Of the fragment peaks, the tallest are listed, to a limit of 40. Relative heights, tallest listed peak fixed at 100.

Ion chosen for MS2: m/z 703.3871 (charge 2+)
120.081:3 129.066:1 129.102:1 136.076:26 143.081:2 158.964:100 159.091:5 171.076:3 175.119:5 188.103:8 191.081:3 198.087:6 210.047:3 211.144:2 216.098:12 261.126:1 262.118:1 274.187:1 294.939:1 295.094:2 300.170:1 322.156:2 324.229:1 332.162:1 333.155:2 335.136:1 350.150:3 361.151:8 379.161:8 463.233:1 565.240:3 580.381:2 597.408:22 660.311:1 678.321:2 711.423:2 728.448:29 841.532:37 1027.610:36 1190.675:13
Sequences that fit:
1. NTYWLMPLIVR (99%)
Modifications: none
Bonds covered: 7 of 10
Neutral mass: 1404.760 Da
Order not shown by the fragments: N1-T2, P7-I9
Peak assignments:
- 136.076: imm. Y
- 159.091: imm. W
- 175.119: y1
- 188.103: a2
- 198.087: b2-H2O
- 211.144: internal-PL
- 216.098: b2
- 274.187: y2
- 300.170: internal-WL
- 322.156: internal-YW-CO
- 324.229: internal-PLI
- 350.150: internal-YW
- 361.151: b3-H2O
- 379.161: b3
- 463.233: internal-YWL
- 565.240: b4
- 580.381: y5-NH3
- 597.408: y5
- 660.311: b5-H2O
- 678.321: b5
- 711.423: y6-NH3
- 728.448: y6
- 841.532: y7
- 1027.610: y8
- 1190.675: y9

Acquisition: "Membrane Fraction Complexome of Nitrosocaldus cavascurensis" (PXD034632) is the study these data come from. Sample organism: Candidatus Nitrosocaldus cavascurensis. Sample conditions: material: cell membrane fraction; medium: freshwater medium with 1 mM ammonium chloride and 1 mM pyruvate; setting: bioreactor batch culture at 68 °C, pH 7.0; extract: n-dodecyl-beta-D-maltoside solubilized membrane proteins, blue-native PAGE gel bands. Enzymatic digestion was performed using trypsin. The data come from Q Exactive HF. Multiply charged fragments may be listed at their singly charged m/z, since the data were charge-deconvoluted.